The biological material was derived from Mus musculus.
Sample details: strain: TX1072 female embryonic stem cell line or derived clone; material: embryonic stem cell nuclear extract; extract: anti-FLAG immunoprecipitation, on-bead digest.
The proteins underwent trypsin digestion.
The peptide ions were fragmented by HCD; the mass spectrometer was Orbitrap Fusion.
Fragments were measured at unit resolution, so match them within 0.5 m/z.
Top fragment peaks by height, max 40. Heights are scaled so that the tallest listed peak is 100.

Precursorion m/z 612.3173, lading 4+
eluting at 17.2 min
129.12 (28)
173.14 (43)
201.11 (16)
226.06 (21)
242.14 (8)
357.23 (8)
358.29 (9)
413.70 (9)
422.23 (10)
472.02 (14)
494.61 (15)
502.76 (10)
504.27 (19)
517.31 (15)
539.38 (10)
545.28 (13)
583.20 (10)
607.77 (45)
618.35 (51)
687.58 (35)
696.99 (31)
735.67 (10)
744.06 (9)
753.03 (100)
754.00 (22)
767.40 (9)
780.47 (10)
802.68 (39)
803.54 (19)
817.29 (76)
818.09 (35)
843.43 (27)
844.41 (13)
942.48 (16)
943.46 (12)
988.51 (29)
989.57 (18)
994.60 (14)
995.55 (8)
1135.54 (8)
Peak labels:
y4 504.27
y9 988.51
y10 +F 1135.54
y13++ +IQQ 753.03
y14++ +V 802.68
b2 +KP 226.06
b5 +AGY 517.31
b6 +T 618.35
b7++ +P 358.29
b8 +Q 843.43
b9 +V 942.48
b9++ 472.02
y1-H2O 129.12
y12-H2O++ 687.58
y13-H2O++ 744.06
b8++ or y11+++ 422.23
precursor-H2O++++ 607.77
b8 13C 844.41
b9 13C 943.46
y9 13C 989.57
Possible identities:
#1 KPAGYTPQVIQQFPSKGDHGYK, probability 90%
Elemental formula: C112H168N30O32
Monoisotopic mass: 2445.2441 Da
Matched intensity: 58%
Cleavages seen: 9 of 21
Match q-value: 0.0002
Source protein: DENN domain-containing protein 2C (Dennd2c, Q6P9P8)
Protein positions: 490-511
Taxon: Mus musculus
Stretches of unproven order: K1-P2, A3-Y5, I10-Q12, P14-D18, H19-K22